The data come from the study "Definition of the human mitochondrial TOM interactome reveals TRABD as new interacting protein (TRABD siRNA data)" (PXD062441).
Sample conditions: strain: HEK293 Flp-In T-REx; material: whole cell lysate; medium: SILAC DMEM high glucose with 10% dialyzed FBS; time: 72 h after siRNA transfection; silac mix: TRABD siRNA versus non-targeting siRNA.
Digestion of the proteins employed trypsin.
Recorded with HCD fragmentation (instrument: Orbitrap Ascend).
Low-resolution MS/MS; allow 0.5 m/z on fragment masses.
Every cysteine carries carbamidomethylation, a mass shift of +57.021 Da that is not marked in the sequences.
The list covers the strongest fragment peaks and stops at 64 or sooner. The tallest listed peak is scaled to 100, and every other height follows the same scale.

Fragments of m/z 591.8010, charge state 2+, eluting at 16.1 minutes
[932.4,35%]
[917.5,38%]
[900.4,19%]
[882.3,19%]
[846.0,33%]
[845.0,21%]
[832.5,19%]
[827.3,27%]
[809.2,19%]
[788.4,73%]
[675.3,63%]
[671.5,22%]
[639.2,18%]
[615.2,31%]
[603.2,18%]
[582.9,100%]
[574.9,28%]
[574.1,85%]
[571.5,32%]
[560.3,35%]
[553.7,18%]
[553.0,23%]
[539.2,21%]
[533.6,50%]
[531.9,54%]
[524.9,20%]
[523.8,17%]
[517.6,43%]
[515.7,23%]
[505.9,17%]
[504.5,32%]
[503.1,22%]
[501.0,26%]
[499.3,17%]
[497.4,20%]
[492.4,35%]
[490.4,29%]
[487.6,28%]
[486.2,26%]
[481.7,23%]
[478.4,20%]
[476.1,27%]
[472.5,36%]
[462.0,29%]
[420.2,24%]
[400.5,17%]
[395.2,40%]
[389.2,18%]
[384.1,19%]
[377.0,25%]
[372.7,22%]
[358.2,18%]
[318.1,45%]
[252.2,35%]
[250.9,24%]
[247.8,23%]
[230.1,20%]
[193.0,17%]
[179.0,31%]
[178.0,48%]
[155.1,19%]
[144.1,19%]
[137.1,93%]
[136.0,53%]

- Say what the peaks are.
  136.0 immonium Y, 137.1 y1-H2O, 155.1 y1, 318.1 y2, 389.2 y3, 395.2 b3, 582.9 parent-H2O^2+, 675.3 y6, 788.4 y7, 900.4 y8-NH3, 917.5 y8

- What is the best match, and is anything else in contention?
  {"EK[Label:13C(6)15N(2)]ELGNDAYK[Label:13C(6)15N(2)]": "99%"}

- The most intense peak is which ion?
  The peak at m/z 582.9 comes from parent-H2O^2+, that is, the whole peptide after loss of water.

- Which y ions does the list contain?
  y1, y2, y3, y6, y7 and y8.

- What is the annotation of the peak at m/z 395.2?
  At m/z 395.2 the ion is b3, which denotes the first 3 residues (EKE), charge 1+.